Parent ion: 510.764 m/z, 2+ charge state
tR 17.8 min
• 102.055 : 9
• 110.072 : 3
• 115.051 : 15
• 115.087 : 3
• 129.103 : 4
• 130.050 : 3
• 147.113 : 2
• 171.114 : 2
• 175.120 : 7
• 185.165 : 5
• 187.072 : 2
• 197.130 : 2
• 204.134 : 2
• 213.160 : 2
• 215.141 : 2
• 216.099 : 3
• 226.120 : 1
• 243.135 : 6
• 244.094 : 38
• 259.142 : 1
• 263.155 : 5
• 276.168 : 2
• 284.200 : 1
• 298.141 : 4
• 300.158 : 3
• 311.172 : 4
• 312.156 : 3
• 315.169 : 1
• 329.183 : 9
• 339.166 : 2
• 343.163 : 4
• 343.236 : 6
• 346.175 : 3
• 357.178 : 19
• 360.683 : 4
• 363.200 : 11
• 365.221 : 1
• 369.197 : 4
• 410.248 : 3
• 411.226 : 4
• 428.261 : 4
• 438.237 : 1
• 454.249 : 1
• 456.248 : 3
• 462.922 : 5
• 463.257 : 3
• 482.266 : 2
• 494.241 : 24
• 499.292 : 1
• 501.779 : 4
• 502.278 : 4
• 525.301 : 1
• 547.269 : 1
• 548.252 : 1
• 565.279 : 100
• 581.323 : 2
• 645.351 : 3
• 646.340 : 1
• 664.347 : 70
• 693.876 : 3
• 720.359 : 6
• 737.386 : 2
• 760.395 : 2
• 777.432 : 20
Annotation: 175.120 = y1 | 276.168 = y2 | 363.200 = y3 | 494.241 = y4 | 565.279 = y5 | 664.347 = y6 | 777.432 = y7 | 115.051 = b2 | 244.094 = b3 | 357.178 = b4 | 456.248 = b5 | 259.142 = y2-NH3 | 346.175 = y3-NH3 | 547.269 = y5-H2O | 548.252 = y5-NH3 | 646.340 = y6-H2O | 339.166 = b4-H2O | 438.237 = b5-H2O | 216.099 = a3 | 329.183 = a4 | 171.114 = internal VA | 185.165 = internal LV-CO | 187.072 = internal GE | 213.160 = internal LV | 215.141 = internal EL-CO | 243.135 = internal EL | 284.200 = internal LVA | 300.158 = internal GEL | 102.055 = Imm-E
First choice: GGELVAMSTR
Estimated confidence: 99%
Runners-up: nothing close
Matched intensity: 78%
Bond coverage: 8 of 9
From protein: Arginine--tRNA ligase (argS, Q72CN5)
Organism: Nitratidesulfovibrio vulgaris
Residues the ladder does not order: none

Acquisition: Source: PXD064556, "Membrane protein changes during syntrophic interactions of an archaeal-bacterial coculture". The study's record names Nitratidesulfovibrio vulgaris str. Hildenborough and Methanococcus maripaludis S2. The protease used was trypsin. Spectra were recorded on Orbitrap Exploris 480 using HCD fragmentation.